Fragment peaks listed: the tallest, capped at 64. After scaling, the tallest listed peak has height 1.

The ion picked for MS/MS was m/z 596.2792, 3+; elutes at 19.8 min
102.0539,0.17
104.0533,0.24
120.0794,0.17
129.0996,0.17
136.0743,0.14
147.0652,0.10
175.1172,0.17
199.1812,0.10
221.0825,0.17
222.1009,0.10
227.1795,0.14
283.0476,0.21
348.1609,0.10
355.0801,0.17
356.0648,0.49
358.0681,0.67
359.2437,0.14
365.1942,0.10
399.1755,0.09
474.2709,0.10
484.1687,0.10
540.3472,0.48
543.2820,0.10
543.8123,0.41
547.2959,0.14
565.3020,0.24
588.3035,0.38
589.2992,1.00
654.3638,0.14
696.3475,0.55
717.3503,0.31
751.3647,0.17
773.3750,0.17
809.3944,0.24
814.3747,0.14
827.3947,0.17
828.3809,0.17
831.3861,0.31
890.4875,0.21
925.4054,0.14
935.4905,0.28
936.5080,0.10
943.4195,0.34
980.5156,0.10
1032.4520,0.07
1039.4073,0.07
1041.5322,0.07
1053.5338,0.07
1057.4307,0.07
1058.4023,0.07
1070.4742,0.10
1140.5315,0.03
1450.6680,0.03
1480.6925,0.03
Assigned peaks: 102.0539 (immonium E), 104.0533 (immonium M), 175.1172 (y1), 348.1609 (b3-NH3), 359.2437 (y3), 365.1942 (b3), 474.2709 (y4), 547.2959 (b5-H2O), 565.3020 (b5), 589.2992 (y5), 696.3475 (b6), 717.3503 (y6), 809.3944 (b7-H2O), 814.3747 (y7-NH3), 827.3947 (b7), 828.3809 (y14-NH3++), 831.3861 (y7), 943.4195 (y8-NH3), 1070.4742 (b9)
Peptide candidates:
1) NLHSLMMENQDDLAR, 99%
PTMs: none; Chemical formula: C72H119N23O26S2; Calculated monoisotopic mass: 1785.8138 Da; Precursor error: +1.1 ppm; Explained intensity: 44%; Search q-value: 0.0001; Measured neutral mass: 1785.816 Da; Residues whose order the peaks leave open: N1-H3, S4-L5, L13-A14

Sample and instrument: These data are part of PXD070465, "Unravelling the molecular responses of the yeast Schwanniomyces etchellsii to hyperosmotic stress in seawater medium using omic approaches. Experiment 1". Sample details: organism: Schwanniomyces etchellsii; strain: CECT 11406; material: yeast cells. Proteins were cut into peptides with trypsin. The instrument in this experiment was TripleTOF 6600+.